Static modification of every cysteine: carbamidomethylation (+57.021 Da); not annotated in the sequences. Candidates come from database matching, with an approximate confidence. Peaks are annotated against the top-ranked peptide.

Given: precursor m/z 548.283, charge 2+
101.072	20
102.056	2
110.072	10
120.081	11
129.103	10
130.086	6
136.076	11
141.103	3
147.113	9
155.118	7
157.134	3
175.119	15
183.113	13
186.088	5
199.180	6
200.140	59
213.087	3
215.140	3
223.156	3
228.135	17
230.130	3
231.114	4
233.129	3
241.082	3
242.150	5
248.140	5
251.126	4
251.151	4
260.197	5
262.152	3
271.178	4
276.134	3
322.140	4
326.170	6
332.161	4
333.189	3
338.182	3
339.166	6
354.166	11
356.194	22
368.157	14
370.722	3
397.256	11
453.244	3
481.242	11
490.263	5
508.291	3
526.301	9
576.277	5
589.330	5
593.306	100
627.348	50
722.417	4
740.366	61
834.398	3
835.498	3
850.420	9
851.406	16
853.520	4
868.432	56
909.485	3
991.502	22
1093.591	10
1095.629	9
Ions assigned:
mz,ion
175.119,y1+ +R
262.152,y2+ +S
333.189,y3+ +A
593.306,y5+ +PY
868.432,y7+ +QF
228.135,b2+ +NL
356.194,b3+ +Q
576.277,y5-NH3+
850.420,y7-H2O+
851.406,y7-NH3+
338.182,b3-H2O+
339.166,b3-NH3+
200.140,a2+
242.150,LQ internal
248.140,QF-CO internal
276.134,QF internal
322.140,YAS internal
332.161,PYA internal
101.072,imm(Q)
120.081,imm(F)
136.076,imm(Y)
Best hit: NLQFPYASR (99%)
Theoretical neutral mass: 1094.5509 Da | Explained intensity: 51% | Bond coverage: 6 of 8 | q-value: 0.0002 | Source protein: Intraflagellar transport protein IFT88, putative (Tb11.55.0006, Q386Y0) | Location: 229-237 | Organism: Trypanosoma brucei | Precursor neutral mass: 1094.551 Da | Order taken from the database: N1-L2, P5-Y6

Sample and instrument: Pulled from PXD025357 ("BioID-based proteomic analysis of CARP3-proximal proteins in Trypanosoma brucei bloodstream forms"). Organism: Trypanosoma brucei. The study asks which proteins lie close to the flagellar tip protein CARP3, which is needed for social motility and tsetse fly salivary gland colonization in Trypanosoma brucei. Experimental condition: material: cells; time: bloodstream form. Enzymatic digestion was performed using trypsin. Which instrument? Q Exactive. Where isotope peaks gave a fragment's charge, it was converted to its singly charged m/z.